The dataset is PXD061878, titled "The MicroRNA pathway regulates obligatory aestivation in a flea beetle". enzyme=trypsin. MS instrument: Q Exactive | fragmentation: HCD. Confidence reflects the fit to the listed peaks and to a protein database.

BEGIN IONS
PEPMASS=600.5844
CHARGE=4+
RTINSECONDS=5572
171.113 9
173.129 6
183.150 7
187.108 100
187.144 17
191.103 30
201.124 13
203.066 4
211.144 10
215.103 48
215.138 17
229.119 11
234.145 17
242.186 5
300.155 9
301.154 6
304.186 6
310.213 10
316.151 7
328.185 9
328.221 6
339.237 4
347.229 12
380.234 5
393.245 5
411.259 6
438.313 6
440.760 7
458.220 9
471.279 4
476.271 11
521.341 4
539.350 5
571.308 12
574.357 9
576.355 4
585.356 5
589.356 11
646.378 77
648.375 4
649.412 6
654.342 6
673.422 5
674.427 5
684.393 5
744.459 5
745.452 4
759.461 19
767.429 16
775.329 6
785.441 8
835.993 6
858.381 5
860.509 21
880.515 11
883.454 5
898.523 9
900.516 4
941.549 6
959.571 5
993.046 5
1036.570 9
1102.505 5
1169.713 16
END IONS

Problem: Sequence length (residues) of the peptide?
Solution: A total of 22 residues.

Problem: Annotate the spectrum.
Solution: 234.145 y(2) +SK; 347.229 y(3) +I; 476.271 y(4) +E; 589.356 y(5) +L; 646.378 y(6) +G; 759.461 y(7) +I; 380.234 y(7)++; 860.509 y(8) +T; 959.571 y(9) +V; 1169.713 y(11) +PL; 585.356 y(11)++; 649.412 y(12)++ +K; 835.993 y(15)++ +EML; 993.046 y(18)++ +DAQ; 1036.570 y(19)++ +S; 215.103 b(2) +DV; 328.185 b(3) +L; 858.381 b(8); 1102.505 b(10) +ML; 576.355 y(11)-H2O++; 187.108 a(2); 171.113 internal IG; 173.129 internal LS-CO; 183.150 internal PL-CO; 187.144 internal TI-CO; 201.124 internal LS; 203.066 internal SD; 211.144 internal PL; 215.138 internal TI; 242.186 internal LK; 300.155 internal GLE; 310.213 internal PLV; 316.151 internal LSD; 339.237 internal LKP; 411.259 internal PLVT

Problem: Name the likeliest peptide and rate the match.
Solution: DVLSDAQEMLKPLVTIGLEISK (99%)

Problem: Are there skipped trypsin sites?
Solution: Count: 0.

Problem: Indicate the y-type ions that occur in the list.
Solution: y2, y3, y4, y5, y6, y7, y8, y9, y11, y12, y15, y18 and y19.